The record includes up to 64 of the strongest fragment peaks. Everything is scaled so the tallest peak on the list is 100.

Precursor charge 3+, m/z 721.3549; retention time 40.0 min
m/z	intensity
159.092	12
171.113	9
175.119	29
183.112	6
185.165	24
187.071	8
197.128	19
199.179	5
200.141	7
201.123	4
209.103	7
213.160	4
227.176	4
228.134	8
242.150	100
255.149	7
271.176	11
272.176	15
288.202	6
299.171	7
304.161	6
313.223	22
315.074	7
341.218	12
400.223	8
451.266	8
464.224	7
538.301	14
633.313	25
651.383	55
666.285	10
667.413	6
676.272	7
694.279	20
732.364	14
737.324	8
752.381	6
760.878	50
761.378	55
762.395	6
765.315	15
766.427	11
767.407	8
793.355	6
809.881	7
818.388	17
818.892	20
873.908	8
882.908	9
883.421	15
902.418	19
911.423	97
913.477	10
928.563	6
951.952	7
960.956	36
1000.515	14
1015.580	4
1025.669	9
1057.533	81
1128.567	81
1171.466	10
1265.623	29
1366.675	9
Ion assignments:
m/z 171.113: int GL
m/z 175.119: y1
m/z 183.112: int LS-18
m/z 185.165: int LV-28
m/z 187.071: int GE
m/z 201.123: int LS
m/z 209.103: int HA
m/z 213.160: int LV
m/z 242.150: b3
m/z 271.176: y2-17
m/z 288.202: y2
m/z 313.223: a4
m/z 341.218: b4
m/z 451.266: y3
m/z 464.224: int PTHAG
m/z 538.301: y4
m/z 633.313: y11^2+
m/z 651.383: y5
m/z 732.364: y13^2+
m/z 760.878: y14^2+
m/z 761.378: y14^2+ iso1
m/z 809.881: y15-17^2+
m/z 818.388: y15^2+
m/z 818.892: y15^2+ iso1
m/z 873.908: y16-18^2+
m/z 882.908: y16^2+
m/z 902.418: y17-18^2+
m/z 911.423: y17^2+
m/z 913.477: y7
m/z 951.952: y18-18^2+
m/z 960.956: y18^2+
m/z 1000.515: y8
m/z 1057.533: y9
m/z 1128.567: y10
m/z 1265.623: y11
m/z 1366.675: y12
Likeliest peptide: AGLVGEDGPTHAGSFDLSYLR (secure)
PTMs: none
Elemental formula: C95H144N26O32
Matched intensity: 78%
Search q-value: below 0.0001

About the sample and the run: Enzyme: trypsin. Note that the instrument was Q Exactive.